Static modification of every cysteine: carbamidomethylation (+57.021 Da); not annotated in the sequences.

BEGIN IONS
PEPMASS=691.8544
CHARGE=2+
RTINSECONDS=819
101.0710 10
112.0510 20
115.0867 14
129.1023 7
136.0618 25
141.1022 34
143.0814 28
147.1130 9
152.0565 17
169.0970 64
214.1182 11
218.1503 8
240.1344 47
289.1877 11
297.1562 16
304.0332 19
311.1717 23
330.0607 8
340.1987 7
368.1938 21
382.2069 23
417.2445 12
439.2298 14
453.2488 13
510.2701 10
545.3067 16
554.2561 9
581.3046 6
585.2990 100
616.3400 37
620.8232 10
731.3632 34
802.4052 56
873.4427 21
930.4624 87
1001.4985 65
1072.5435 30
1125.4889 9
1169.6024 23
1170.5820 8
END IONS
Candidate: AAAPAAGAADAGAGAAAK
Confidence in the match: 0.99
Chemical formula: C57H95N19O21
Theoretical neutral mass: 1381.6950 Da
Precursor mass error: -0.5 ppm
Matched intensity: 87%
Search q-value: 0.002
Source protein: Ribosomal protein RPP2 (RPP2, A0A125YFT4)
Location: 75-92
Precursor neutral mass: 1381.694 Da
Termini: one end was not made by the enzyme
Assignments:
147.1130,y1
218.1503,y2
289.1877,y3
417.2445,y5
545.3067,y7
616.3400,y8
731.3632,y9
802.4052,y10
873.4427,y11
930.4624,y12
1001.4985,y13
1072.5435,y14
1169.6024,y15
585.2990,y15^2+
620.8232,y16^2+
143.0814,b2
214.1182,b3
311.1717,b4
382.2069,b5
453.2488,b6
510.2701,b7
581.3046,b8
129.1023,y1-H2O
115.0867,a2
141.1022,internal AP-CO
169.0970,internal AP
240.1344,internal AAP
297.1562,internal PAAG
368.1938,internal PAAGA
439.2298,internal PAAGAA

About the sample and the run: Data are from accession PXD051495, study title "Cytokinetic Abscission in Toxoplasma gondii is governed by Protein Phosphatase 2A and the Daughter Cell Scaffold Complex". The biological source of the sample is Toxoplasma gondii. enzyme=trypsin. For these measurements the instrument was Q Exactive HF.